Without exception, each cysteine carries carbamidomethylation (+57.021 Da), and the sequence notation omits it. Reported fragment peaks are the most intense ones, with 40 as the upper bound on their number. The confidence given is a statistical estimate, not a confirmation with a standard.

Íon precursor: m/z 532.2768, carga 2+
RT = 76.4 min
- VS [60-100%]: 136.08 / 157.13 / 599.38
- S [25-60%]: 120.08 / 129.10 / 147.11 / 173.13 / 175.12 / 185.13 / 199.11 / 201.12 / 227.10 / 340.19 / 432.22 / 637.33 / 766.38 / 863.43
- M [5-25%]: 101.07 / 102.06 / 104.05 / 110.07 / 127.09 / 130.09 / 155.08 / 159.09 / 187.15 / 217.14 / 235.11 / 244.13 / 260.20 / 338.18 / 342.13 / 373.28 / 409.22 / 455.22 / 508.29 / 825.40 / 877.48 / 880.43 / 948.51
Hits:
- LSPEEVFSR (confident)
Modified residues: none
Formula: C47H74N12O16
Precursor mass error: +4.2 ppm
Share of listed intensity explained: 31%
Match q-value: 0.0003
Protein match: mitochondrial processing peptidase (MAS1, A0A1D8PCY8)
Residues: 414-422
Observed mass: 1062.539 Da
Order not shown by the fragments: L1-S2, F7-S8
Matched peaks:
ion	m/z
imm E	102.06
imm F	120.08
a2	173.13
y1	175.12
b2	201.12
y3	409.22
y7^2	432.22
int(PEEV)	455.22
y4	508.29
y5	637.33
y6	766.38
y7	863.43
Probably co-isolated: IAYDPELLK, charge 2, m/z 531.30; its peaks: y1 147.11, b2 185.13, y2 260.20, y3 373.28, y5 599.38, y7 877.48, y8 948.51

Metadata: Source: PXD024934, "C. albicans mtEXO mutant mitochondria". Sample species: Candida albicans. The study examines how loss of the main mitochondrial RNA-degrading complex (mtEXO) changes the mitochondrial proteome of Candida albicans. Proteins from mitochondria isolated from mutant and control strains were compared by LC-MS/MS. Peptides were produced with trypsin as the protease. Mass spectrometer: LTQ Orbitrap Elite. Fragmentation method: HCD.